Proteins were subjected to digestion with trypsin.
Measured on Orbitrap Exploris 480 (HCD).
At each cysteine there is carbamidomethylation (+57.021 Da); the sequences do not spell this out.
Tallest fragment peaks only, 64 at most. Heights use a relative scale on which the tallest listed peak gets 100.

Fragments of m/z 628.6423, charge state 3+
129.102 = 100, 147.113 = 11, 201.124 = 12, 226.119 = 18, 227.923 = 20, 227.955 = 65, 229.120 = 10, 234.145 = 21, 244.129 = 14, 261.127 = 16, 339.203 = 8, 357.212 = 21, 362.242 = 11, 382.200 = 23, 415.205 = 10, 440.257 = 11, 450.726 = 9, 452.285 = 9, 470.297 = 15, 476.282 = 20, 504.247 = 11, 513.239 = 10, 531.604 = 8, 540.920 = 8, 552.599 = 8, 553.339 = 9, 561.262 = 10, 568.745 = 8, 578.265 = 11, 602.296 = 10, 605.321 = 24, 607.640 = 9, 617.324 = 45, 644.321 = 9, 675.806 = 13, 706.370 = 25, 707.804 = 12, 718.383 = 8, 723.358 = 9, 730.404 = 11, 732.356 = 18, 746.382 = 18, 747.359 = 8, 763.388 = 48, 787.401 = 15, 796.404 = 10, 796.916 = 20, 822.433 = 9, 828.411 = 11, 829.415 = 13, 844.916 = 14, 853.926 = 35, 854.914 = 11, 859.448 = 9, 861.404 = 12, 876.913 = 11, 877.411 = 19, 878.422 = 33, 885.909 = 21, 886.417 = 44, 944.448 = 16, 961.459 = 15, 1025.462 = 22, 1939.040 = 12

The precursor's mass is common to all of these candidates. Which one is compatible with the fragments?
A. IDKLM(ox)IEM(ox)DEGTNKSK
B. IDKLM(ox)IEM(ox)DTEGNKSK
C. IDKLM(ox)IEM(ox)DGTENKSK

C
Matching the b and y ions to the spectrum gives 19 for A, 19 for B and 21 for C.

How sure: confident, 99%
Ions assigned: y1-H2O+ 129.102, y1+ 147.113, a2+ 201.124, b2+ 229.120, y2+ 234.145, internal DK 244.129, internal LM(ox) 261.127, b3-H2O+ 339.203, b3+ 357.212, y3+ 362.242, y7++ 382.200, b4-H2O+ 452.285, b4+ 470.297, y4+ 476.282, internal DKLM(ox) 504.247, y9++ 513.239, b9++ 561.262, y10-H2O++ 568.745, y5+ 605.321, b5+ 617.324, y6+ 706.370, y12++ 707.804, b6+ 730.404, y7-NH3+ 746.382, y7+ 763.388, y14-CH4SO++ 796.404, y14++ 828.411, b7+ 859.448, y8-NH3+ 861.404, y15-H2O++ 876.913, y15-NH3++ 877.411, y8+ 878.422, y15++ 885.909, y15++ iso1 886.417, y9-CH4SO+ 961.459, y9+ 1025.462